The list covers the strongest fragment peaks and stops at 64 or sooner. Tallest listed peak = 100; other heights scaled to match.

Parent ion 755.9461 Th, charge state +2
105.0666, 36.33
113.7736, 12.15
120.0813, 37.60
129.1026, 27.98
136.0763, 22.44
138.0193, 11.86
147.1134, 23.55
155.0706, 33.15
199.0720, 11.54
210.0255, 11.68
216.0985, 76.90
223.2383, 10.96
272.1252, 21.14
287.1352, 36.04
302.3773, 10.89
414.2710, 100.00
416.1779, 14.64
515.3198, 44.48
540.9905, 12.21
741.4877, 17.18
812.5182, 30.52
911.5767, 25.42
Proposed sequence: SQAEALVALLTPVAK
Posterior probability: 0.99
Mods: none; Chemical formula: C68H119N17O21; Bond coverage: 8 of 14; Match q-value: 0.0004; Observed mass: 1509.878 Da
Peak labels: 129.1026 [y1-H2O], 147.1134 [y1], 199.0720 [b2-NH3], 216.0985 [b2], 272.1252 [int AEA], 287.1352 [b3], 414.2710 [y4], 416.1779 [b4], 515.3198 [y5], 741.4877 [y7], 812.5182 [y8]

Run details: Digestion of the proteins employed trypsin. Instrument: Orbitrap Fusion. Fragment peaks have been charge-reduced to 1+ wherever their charge could be determined.